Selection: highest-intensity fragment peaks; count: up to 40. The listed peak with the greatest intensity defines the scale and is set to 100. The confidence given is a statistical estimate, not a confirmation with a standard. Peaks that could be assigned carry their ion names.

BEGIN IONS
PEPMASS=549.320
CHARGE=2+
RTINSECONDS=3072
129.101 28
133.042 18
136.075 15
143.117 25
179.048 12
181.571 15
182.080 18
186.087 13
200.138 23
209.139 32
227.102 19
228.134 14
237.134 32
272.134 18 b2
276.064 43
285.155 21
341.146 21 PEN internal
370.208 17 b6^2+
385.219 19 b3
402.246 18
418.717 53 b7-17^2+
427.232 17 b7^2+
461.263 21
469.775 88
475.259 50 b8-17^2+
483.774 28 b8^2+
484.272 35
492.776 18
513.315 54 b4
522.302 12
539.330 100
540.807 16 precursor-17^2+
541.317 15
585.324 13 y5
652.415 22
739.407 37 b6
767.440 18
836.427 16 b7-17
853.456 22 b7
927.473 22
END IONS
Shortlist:
* RDLKPENLL, long shot
* RDIKPENLL, long shot
* RDLKPENIL, long shot
* RDIKPENIL, long shot
Observed mass: 1096.625 Da

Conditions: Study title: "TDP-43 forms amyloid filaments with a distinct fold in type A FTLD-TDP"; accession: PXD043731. The sample is from Homo sapiens. The enzyme used for digestion was chymotrypsin. How were the spectra acquired? On Orbitrap Eclipse, using HCD.